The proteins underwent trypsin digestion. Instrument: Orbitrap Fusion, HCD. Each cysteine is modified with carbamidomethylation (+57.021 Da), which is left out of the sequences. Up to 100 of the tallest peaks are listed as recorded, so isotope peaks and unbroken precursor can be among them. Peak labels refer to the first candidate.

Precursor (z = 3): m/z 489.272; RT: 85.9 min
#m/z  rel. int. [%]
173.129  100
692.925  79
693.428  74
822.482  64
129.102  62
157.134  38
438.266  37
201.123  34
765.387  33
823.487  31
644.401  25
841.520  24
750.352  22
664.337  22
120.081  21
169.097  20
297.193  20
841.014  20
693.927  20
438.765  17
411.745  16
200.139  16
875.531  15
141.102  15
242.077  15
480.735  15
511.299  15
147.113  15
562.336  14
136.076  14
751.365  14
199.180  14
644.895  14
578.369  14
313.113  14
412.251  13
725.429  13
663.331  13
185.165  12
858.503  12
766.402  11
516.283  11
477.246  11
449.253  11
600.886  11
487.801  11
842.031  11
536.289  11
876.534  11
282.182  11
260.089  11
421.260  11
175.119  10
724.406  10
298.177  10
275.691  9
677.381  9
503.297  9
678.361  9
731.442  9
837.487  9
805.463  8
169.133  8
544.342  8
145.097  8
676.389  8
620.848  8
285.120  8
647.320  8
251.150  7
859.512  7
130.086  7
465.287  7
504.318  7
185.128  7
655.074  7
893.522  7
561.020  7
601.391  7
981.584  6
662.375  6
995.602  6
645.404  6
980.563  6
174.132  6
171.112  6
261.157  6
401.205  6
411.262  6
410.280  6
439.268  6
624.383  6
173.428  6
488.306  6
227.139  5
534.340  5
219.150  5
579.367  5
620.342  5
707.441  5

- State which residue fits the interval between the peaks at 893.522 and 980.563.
  Between the peaks lies a gap of 87.041, matching serine (S), for which the residue mass is 87.032.

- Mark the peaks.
  y1+ +K at 147.113, y2+ +N at 261.157, y4+ +HL at 511.299, y5+ +L at 624.383, y6+ +T at 725.429, y7+ +P at 822.482, y7++ at 411.745, y8+ +A at 893.522, y9+ +S at 980.563, b2+ +SL at 201.123, y1-H2O+ at 129.102, y1-NH3+ at 130.086, y7-NH3+ at 805.463, y8-H2O++ at 438.266, a2+ at 173.129, int. GDS-H2O at 242.077, int. GDS at 260.089, int. PTLH at 449.253, int. PTLHL at 562.336, a2+ M+1 at 174.132, y8-H2O++ M+1 at 438.765, y8-H2O++ M+2 at 439.268, y7+ M+1 at 823.487

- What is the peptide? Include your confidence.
  SLLGDSAPTLHLNK
Match probability: 0.99

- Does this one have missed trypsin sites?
  Missed sites: 0.

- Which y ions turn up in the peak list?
  y1, y2, y4, y5, y6, y7, y8 and y9.